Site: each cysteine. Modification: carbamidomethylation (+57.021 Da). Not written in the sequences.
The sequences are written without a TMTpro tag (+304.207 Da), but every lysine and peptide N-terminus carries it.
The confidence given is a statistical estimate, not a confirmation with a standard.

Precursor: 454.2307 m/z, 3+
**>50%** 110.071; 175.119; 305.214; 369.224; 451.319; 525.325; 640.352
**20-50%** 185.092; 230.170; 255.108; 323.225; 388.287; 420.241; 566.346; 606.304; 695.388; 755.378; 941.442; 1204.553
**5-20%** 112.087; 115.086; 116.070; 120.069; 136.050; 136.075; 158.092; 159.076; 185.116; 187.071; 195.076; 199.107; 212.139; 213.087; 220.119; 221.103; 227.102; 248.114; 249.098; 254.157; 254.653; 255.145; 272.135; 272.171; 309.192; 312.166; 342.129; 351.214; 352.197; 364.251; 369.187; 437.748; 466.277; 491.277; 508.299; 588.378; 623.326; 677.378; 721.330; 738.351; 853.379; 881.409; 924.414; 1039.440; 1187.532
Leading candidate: N(deam)ADDDRPPR
How sure: very high, 99%
Modified residues: deamidation on N1
Molecular formula: C49[13C]7H90N16[15N]2O21
Calculated monoisotopic mass: 1359.6703 Da
Precursor mass error: -0.1 ppm
Protein's organism: Mus musculus
Stretches of unproven order: none
Peak labels: {"112.09": "R-NH3 immonium", "158.09": "y1-NH3", "159.08": "internal-AD-CO", "175.12": "y1", "185.12": "y3++", "187.07": "internal-AD", "254.65": "y4-NH3++", "255.15": "y2-NH3", "272.14": "internal-DR", "272.17": "y2", "305.21": "cleaved tag", "312.17": "y5-NH3++", "351.21": "y3-H2O", "352.20": "y3-NH3", "369.19": "y6-H2O++", "369.22": "y3", "420.24": "b1", "491.28": "b2", "508.30": "y4-NH3", "525.33": "y4", "606.30": "b3", "623.33": "y5-NH3", "640.35": "y5", "721.33": "b4", "738.35": "y6-NH3", "755.38": "y6", "853.38": "y7-NH3", "924.41": "y8-NH3", "941.44": "y8"}

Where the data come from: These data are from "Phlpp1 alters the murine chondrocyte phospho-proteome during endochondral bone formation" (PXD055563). Sample organism: Mus musculus. Conditions of this sample: material: chondrocytes; extract: total protein (unenriched); fraction: 01. The digest was prepared with trypsin. The experiment used Orbitrap Fusion Lumos as its mass spectrometer.